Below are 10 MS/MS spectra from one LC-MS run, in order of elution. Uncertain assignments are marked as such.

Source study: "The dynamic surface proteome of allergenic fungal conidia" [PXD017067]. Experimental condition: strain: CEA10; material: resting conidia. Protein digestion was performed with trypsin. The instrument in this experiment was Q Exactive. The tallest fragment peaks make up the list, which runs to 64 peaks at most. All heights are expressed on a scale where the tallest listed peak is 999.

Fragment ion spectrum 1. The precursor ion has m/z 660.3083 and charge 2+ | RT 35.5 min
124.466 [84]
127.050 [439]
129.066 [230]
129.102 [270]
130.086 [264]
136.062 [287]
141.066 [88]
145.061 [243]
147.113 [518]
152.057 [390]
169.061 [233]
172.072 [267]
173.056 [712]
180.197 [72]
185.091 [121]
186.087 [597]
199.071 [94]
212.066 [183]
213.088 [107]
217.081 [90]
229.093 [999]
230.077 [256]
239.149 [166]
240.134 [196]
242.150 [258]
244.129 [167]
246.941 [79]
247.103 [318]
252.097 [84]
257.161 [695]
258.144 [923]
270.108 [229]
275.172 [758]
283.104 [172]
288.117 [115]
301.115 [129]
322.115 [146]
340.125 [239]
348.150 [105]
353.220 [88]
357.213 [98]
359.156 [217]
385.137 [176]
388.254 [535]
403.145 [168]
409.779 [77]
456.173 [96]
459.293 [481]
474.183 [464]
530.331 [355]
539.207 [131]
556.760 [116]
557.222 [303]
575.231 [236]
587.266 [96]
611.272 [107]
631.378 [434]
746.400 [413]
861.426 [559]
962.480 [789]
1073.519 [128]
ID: GDGQTDDTAAIQK - high, 99%
Error: +1.5 ppm
Assignments: y1-H2O+ = 129.102 | y1-NH3+ = 130.086 | a2+ = 145.061 | y1+ = 147.113 | b2+ = 173.056 | int. GQ = 186.087 | int. TD-H2O = 199.071 | b3-H2O+ = 212.066 | int. TD = 217.081 | b3+ = 230.077 | int. IQ = 242.150 | int. TAA = 244.129 | y2-H2O+ = 257.161 | y2-NH3+ = 258.144 | int. DTA-H2O = 270.108 | y2+ = 275.172 | int. DTA = 288.117 | int. DGQ = 301.115 | b4-H2O+ = 340.125 | int. TAAI = 357.213 | int. DTAA = 359.156 | y3+ = 388.254 | int. DDTA = 403.145 | y4+ = 459.293 | y5+ = 530.331 | y6+ = 631.378 | y7+ = 746.400 | y8+ = 861.426 | y9+ = 962.480 | y10-NH3+ = 1073.519

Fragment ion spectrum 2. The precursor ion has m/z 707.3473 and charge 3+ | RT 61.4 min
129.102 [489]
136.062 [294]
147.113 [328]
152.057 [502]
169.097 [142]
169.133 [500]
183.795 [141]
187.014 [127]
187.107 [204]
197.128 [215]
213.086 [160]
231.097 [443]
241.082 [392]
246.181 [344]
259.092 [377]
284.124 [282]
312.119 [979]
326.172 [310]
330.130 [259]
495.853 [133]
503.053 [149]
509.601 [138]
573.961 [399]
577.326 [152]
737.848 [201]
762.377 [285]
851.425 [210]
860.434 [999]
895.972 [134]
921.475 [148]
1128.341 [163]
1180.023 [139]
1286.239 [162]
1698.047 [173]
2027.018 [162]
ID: EEAAPVEETKDSKETTEVK - fairly high, 90%
Error: +1.5 ppm
Assignments: y1-H2O+ = 129.102 | y1+ = 147.113 | int. AP = 169.097 | int. PV-CO = 169.133 | int. PV = 197.128 | a2+ = 231.097 | b2-H2O+ = 241.082 | y2+ = 246.181 | b2+ = 259.092 | b3-H2O+ = 312.119 | int. PVE = 326.172 | b3+ = 330.130 | y5+ = 577.326 | y13++ = 762.377 | y15-H2O++ = 851.425 | y15++ = 860.434 | y16++ = 895.972 | y8+ = 921.475

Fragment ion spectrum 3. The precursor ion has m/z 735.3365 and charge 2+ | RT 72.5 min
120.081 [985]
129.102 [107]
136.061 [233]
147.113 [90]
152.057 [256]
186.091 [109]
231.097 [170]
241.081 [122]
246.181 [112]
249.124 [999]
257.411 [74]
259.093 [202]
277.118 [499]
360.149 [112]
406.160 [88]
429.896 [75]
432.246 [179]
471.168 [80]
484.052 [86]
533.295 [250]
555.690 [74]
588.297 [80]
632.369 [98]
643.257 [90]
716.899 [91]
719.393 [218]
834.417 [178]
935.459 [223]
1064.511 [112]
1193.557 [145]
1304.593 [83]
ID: FEEETDSVTGEVK - high, 99%
Error: +1.0 ppm
Assignments: imm F = 120.081 | y1-H2O+ = 129.102 | y1+ = 147.113 | int. ET = 231.097 | int. EE-H2O = 241.081 | y2+ = 246.181 | a2+ = 249.124 | int. EE = 259.093 | b2+ = 277.118 | b3+ = 406.160 | y4+ = 432.246 | y5+ = 533.295 | y6+ = 632.369 | y7+ = 719.393 | y8+ = 834.417 | y9+ = 935.459 | y10+ = 1064.511 | y11+ = 1193.557 | y12-H2O+ = 1304.593

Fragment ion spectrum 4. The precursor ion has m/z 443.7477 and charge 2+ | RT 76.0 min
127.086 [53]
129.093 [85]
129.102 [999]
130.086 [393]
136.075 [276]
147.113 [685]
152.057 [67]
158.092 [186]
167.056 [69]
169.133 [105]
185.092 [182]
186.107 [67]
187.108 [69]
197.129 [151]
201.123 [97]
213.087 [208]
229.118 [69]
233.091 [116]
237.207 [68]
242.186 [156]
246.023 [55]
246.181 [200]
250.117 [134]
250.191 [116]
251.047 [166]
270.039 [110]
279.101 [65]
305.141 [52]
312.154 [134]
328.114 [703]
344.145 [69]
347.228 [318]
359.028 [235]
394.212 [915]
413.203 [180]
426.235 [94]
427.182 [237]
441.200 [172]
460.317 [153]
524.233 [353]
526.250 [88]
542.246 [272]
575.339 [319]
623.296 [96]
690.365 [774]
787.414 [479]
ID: unknown

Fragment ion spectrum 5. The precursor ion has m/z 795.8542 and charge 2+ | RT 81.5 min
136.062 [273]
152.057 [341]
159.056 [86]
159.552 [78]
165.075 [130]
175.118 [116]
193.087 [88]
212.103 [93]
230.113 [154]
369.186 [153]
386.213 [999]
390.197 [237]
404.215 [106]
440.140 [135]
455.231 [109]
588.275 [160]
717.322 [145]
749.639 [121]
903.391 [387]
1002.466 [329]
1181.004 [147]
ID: ESDGSIVWESDPNR - fairly high, 90%
Error: -1.2 ppm
Assignments: y1+ = 175.118 | int. PN = 212.103 | y3-NH3+ = 369.186 | y3+ = 386.213 | y5+ = 588.275 | y6+ = 717.322 | y7+ = 903.391 | y8+ = 1002.466

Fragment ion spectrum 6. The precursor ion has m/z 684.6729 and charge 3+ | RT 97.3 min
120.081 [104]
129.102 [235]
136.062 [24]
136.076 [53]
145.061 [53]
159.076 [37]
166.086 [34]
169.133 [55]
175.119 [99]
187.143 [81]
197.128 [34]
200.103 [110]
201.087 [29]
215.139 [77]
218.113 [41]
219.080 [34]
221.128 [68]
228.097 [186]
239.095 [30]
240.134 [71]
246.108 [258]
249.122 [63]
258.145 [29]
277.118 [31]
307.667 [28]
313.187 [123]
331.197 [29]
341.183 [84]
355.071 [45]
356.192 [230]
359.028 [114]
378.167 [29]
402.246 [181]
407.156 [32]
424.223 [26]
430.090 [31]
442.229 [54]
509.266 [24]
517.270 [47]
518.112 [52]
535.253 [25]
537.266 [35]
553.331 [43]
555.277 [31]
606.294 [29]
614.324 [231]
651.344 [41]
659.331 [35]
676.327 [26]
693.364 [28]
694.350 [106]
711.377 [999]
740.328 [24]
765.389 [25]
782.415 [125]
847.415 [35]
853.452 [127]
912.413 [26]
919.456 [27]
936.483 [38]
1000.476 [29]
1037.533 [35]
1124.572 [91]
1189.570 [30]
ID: SGTLTFEKSTM(ox)AAPPDNLR - high, 99%
Error: -1.2 ppm
Assignments: imm F = 120.081 | b2+ = 145.061 | int. GT = 159.076 | y1+ = 175.119 | int. TL-CO = 187.143 | int. TL-H2O = 197.128 | int. TL = 215.139 | a3+ = 218.113 | int. M(ox)A = 219.080 | int. TF-CO = 221.128 | b3-H2O+ = 228.097 | int. AAP = 240.134 | b3+ = 246.108 | int. TF = 249.122 | int. EK = 258.145 | int. FE = 277.118 | y5++ = 307.667 | b4-H2O+ = 341.183 | y6++ = 356.192 | int. TFE = 378.167 | y3+ = 402.246 | int. STM(ox)A = 407.156 | b5-H2O+ = 442.229 | y4+ = 517.270 | int. PPDNL = 537.266 | y5+ = 614.324 | y6-H2O+ = 693.364 | y6-NH3+ = 694.350 | y6+ = 711.377 | y7-NH3+ = 765.389 | y7+ = 782.415 | y15++ = 847.415 | y8+ = 853.452 | y9-CH4SO+ = 936.483 | y10-CH4SO+ = 1037.533 | y11-CH4SO+ = 1124.572

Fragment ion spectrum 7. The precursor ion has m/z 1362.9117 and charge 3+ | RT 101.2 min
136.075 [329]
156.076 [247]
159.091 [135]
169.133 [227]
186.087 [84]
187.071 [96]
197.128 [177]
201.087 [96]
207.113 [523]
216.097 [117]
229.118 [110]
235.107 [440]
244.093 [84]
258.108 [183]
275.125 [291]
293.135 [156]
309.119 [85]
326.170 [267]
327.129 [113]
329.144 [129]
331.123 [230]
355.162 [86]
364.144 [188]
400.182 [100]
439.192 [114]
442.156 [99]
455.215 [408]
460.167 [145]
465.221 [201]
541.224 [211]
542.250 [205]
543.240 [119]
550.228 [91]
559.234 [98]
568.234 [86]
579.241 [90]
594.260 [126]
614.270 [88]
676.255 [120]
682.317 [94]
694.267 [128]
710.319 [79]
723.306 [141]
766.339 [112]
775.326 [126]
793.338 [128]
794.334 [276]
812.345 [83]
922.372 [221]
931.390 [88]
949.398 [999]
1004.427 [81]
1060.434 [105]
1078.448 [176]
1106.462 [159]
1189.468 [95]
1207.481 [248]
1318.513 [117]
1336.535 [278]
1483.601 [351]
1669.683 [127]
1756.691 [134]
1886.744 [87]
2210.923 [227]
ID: AYESQDVEVEGQAAAGEAAPVEESWFEEEPEEETAHH - high, 99%
Error: -1.6 ppm
Assignments: imm Y = 136.075 | y1+ = 156.076 | imm W = 159.091 | int. PV-CO = 169.133 | int. GQ = 186.087 | int. EG = 187.071 | int. PV = 197.128 | int. EA = 201.087 | a2+ = 207.113 | int. SQ = 216.097 | int. VE = 229.118 | b2+ = 235.107 | int. QD = 244.093 | int. AGE = 258.108 | y2-H2O+ = 275.125 | y2+ = 293.135 | int. PVE = 326.170 | int. AAGE = 329.144 | int. SQD = 331.123 | b3+ = 364.144 | int. ETAH = 439.192 | int. PVEE = 455.215 | int. ESQD = 460.167 | y4+ = 465.221 | int. ESWF = 550.228 | b5+ = 579.241 | y5+ = 594.260 | b6-H2O+ = 676.255 | b6+ = 694.267 | y6+ = 723.306 | b7-H2O+ = 775.326 | b7+ = 793.338 | b8+ = 922.372 | y8-H2O+ = 931.390 | y8+ = 949.398 | b9-NH3+ = 1004.427 | y9-H2O+ = 1060.434 | y9+ = 1078.448 | y10-H2O+ = 1189.468 | y10+ = 1207.481 | y11-H2O+ = 1318.513 | y11+ = 1336.535 | y12+ = 1483.601 | y13+ = 1669.683 | y14+ = 1756.691 | y18+ = 2210.923

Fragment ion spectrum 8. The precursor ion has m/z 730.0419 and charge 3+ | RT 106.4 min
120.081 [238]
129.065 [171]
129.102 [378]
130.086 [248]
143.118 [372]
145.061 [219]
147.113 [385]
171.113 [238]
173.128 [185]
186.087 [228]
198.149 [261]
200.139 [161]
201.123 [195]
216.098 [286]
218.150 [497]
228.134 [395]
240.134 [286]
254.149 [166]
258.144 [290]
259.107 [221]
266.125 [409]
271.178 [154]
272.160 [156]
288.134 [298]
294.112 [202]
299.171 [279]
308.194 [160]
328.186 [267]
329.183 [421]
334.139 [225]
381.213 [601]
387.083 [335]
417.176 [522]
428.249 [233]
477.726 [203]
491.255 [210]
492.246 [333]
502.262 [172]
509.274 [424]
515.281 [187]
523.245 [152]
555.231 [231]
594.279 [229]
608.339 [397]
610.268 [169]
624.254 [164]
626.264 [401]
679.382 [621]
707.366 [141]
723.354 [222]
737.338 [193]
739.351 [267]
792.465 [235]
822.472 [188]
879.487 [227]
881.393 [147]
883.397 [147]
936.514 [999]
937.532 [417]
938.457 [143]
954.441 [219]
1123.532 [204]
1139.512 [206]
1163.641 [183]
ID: no confident match

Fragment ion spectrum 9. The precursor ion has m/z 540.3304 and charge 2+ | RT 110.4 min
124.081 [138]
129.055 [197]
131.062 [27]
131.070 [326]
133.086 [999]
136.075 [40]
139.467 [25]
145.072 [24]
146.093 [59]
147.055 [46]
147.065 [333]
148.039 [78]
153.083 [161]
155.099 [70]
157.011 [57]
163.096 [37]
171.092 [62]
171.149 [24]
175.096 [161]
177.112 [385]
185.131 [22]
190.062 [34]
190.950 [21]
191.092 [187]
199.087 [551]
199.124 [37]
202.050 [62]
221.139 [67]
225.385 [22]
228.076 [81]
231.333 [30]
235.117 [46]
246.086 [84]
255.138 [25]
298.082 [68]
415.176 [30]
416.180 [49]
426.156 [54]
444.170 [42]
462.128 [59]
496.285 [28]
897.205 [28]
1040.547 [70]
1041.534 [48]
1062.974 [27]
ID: none found

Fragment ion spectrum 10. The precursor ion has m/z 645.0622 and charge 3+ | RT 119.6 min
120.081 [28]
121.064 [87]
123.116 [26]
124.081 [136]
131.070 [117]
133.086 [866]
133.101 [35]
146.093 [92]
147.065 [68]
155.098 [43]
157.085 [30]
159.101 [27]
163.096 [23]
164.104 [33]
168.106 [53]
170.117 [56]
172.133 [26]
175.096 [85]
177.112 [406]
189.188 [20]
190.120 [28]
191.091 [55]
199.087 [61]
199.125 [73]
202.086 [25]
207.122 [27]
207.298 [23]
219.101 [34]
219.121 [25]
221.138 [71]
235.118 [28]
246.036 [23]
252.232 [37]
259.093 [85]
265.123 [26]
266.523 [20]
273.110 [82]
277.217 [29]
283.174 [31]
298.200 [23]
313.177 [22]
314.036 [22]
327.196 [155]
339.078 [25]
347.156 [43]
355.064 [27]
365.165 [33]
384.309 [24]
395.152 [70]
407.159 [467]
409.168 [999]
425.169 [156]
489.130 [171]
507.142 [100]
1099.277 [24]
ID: not identified